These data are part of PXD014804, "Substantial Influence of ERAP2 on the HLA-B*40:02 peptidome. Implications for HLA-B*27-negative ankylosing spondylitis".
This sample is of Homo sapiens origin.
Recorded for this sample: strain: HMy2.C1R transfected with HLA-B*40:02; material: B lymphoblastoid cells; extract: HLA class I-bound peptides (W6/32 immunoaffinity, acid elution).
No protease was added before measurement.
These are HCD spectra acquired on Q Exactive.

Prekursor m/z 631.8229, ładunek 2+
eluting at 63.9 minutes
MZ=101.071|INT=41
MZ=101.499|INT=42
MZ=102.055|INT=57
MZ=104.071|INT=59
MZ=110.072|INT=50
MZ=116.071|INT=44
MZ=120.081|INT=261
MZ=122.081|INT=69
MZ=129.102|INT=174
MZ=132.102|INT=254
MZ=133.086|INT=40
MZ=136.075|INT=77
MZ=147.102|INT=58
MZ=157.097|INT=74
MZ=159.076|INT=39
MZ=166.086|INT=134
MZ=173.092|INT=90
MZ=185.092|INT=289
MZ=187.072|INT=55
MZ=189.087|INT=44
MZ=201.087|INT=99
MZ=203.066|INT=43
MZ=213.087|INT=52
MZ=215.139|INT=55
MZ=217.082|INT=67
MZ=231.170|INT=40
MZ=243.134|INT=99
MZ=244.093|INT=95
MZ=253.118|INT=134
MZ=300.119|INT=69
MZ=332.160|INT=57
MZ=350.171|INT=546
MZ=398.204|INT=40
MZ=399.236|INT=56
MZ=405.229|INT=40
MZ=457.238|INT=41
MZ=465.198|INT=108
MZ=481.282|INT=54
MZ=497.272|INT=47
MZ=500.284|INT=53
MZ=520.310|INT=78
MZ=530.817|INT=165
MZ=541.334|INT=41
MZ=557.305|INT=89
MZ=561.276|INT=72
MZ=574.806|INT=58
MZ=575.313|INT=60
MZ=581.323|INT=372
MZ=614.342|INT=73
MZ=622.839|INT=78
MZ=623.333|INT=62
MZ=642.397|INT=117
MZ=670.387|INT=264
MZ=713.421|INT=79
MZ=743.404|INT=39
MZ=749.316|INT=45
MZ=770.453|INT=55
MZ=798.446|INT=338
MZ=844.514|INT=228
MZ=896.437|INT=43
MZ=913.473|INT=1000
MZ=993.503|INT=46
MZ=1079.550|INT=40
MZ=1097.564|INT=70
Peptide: REITGIQDPSF (99%)
Modifications: none
Molecular formula: C55H87N15O19
Explained intensity: 59%
Bond coverage: 8 of 10
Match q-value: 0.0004
Source protein: Ubiquitin carboxyl-terminal hydrolase 28 (USP28, Q96RU2)
Protein positions: 29-39
Neutral mass: 1261.631 Da
Interpreted peaks:
b8	913.473
y3	350.171
b7	798.446
internal PS	185.092
b6	670.387
imm(F)	120.081
y2	253.118
y1	166.086
a6	642.397
y4	465.198
internal EI	243.134
internal QD	244.093
b5	557.305
internal PS-CO	157.097
b10	1097.564
internal DPS	300.119
y3-H2O	332.160
imm(E)	102.055
b3	399.236
internal IT	215.139
a7	770.453
b4	500.284
internal DP	213.087
b9-NH3	993.503
b8 2+	457.238
imm(Q)	101.071
b10-H2O	1079.550
internal TG	159.076